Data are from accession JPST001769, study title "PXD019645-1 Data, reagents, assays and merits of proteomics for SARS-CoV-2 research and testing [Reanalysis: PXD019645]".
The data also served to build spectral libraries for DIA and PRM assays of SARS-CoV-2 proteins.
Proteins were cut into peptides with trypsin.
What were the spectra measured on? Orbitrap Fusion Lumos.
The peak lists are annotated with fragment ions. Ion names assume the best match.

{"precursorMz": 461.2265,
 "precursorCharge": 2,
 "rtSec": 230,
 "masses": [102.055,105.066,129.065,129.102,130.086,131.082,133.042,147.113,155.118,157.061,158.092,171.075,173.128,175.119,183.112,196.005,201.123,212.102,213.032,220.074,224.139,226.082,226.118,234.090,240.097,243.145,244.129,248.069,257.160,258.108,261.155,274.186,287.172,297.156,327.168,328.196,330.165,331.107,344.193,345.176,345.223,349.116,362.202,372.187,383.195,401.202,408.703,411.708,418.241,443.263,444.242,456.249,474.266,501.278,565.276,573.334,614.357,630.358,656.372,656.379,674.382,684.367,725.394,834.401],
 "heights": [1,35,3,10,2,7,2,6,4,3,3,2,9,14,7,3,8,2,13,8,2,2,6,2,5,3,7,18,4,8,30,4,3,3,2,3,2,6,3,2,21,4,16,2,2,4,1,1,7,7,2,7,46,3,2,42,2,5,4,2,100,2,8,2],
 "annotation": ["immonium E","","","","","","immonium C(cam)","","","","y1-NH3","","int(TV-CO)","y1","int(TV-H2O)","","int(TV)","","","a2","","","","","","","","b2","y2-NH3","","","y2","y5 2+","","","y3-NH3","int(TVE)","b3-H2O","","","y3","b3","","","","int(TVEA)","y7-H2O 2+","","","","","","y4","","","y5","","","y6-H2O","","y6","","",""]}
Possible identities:
#1 SC(cam)TVEAVR: 99%
Theoretical neutral mass: 920.4386 Da
Error: -0.1 ppm
Measured neutral mass: 920.438 Da